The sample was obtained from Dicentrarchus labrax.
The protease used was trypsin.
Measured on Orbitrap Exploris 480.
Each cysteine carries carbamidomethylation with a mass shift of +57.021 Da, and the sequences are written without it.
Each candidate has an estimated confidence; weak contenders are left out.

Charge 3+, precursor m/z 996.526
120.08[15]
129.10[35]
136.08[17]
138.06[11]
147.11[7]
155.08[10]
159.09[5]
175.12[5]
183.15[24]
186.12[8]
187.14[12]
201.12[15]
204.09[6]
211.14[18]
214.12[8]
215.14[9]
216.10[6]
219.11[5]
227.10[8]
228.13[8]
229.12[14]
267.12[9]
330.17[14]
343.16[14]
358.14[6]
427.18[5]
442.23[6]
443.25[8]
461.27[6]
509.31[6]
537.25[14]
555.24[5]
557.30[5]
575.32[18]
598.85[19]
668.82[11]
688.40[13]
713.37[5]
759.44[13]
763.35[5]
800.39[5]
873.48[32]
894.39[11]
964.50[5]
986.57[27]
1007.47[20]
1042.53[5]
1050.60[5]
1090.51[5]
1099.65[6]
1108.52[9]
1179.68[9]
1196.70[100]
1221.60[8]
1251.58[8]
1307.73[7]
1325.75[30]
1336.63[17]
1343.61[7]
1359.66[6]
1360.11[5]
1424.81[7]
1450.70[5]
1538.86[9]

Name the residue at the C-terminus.
K = lysine.

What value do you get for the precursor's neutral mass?
Applying (m/z − 1.00728) × 3 yields 2986.556 Da.

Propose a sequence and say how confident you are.
YMKNPEMITIDINVEPIINAINTNVK (99%)

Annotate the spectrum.
y11: 1196.70
y1-H2O: 129.10
y8: 873.48
y12: 1325.75
y9: 986.57
internal PI-CO: 183.15
b8: 1007.47
y11^2: 598.85
y5: 575.32
internal PI: 211.14
b11: 1336.63
immonium Y: 136.08
internal ID-CO: 201.12
internal TID: 330.17
internal ID: 229.12
internal DIN: 343.16
b4: 537.25
y6: 688.40
y7: 759.44
internal IT-CO: 187.14
b11^2: 668.82
b7: 894.39
a2: 267.12
internal IT: 215.14
b9: 1108.52
y14: 1538.86
y11-NH3: 1179.68
internal IN: 228.13
internal NV-CO: 186.12
internal PE: 227.10
internal NV: 214.12
b10: 1221.60
internal ITID: 443.25
y13: 1424.81
y1: 147.11
y12-H2O: 1307.73
y10: 1099.65
internal PIINA: 509.31
internal PEM: 358.14
y4: 461.27
internal NT: 216.10
b6: 763.35
b9-H2O: 1090.51